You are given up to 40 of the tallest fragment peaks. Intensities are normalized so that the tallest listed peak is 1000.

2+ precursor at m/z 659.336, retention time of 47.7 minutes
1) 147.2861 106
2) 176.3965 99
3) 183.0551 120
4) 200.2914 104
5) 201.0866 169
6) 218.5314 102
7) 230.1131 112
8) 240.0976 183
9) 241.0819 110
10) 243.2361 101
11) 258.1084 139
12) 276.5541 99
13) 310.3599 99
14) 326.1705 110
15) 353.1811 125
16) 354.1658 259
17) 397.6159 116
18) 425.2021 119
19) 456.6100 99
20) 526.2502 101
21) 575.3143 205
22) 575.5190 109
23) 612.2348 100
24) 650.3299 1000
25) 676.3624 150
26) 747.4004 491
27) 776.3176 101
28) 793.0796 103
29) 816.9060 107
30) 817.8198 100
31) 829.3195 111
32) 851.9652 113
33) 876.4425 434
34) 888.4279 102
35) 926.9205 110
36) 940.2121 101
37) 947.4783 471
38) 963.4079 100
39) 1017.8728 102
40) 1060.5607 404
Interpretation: QELAEATTEVAR
ID confidence: 0.99
Next best: n/a
Mods: none | Calculated mass: 1316.6572 Da | Bond coverage: 6 of 11 | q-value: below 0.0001 | Stretches of unproven order: Q1-E2, T8-R12
Matched peaks:
650.3299: precursor-H2O++
747.4004: y7+
947.4783: y9+
876.4425: y8+
1060.5607: y10+
354.1658: b3-NH3+
575.3143: y5+
240.0976: b2-H2O+
201.0866: int AE
676.3624: y6+
258.1084: b2+
353.1811: b3-H2O+
425.2021: b4-NH3+
230.1131: a2+
241.0819: b2-NH3+

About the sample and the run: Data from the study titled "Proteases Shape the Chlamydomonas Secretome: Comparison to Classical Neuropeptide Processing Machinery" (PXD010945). Derived from Chlamydomonas reinhardtii. Enzyme used for proteolysis: trypsin. The instrument was Orbitrap Fusion.